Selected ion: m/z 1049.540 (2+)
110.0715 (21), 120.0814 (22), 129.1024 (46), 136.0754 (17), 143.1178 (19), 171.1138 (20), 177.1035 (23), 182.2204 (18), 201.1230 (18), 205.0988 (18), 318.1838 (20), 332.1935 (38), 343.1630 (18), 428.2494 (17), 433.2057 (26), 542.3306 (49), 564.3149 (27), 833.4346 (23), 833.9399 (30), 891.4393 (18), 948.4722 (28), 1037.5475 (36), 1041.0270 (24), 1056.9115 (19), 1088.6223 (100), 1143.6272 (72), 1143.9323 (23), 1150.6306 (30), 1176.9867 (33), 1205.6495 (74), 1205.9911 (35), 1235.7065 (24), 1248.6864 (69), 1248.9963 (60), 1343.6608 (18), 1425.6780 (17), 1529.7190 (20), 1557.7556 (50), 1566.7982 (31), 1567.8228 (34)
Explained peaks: none made
Call: no confident match

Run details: Species listed for the study: Cellulophaga lytica and Pseudosulfitobacter pseudonitzschiae. Enzymatic digestion was performed using trypsin. Note that the data were acquired on Orbitrap Exploris 480 with HCD fragmentation.